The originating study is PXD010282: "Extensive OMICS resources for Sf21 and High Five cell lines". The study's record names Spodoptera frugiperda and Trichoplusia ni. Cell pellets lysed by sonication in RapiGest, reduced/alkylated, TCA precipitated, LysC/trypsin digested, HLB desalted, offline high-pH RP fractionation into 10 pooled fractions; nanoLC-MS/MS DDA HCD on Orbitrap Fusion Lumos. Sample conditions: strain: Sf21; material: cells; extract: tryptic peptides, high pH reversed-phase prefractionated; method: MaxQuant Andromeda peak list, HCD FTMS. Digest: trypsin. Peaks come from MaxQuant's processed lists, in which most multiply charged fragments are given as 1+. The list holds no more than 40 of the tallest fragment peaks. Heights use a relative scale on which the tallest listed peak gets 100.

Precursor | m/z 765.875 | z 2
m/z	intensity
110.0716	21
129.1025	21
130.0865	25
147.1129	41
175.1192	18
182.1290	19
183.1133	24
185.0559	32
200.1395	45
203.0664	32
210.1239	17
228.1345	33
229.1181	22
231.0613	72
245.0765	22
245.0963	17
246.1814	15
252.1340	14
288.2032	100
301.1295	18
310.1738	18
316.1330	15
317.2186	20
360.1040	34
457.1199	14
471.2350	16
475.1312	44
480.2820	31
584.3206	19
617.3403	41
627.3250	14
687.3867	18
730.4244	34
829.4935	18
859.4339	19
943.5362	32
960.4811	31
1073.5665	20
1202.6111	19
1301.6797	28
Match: DDEDLNVIHYAVK
Assignment confidence: 99%
Modified residues: none | Formula: C67H103N17O24 | Monoisotopic mass: 1529.7362 Da | Intensity explained: 60% | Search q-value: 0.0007
Fragment annotation: immonium H 110.0716, y1-H2O 129.1025, y1-NH3 130.0865, y1 147.1129, int. LN-CO 200.1395, a2 203.0664, int. LN 228.1345, int. DL 229.1181, b2 231.0613, int. DE 245.0765, y2 246.1814, int. HY 301.1295, y3 317.2186, b3 360.1040, b4-H2O 457.1199, int. HYAV 471.2350, b4 475.1312, y4 480.2820, y5 617.3403, y6 730.4244, y7 829.4935, y8 943.5362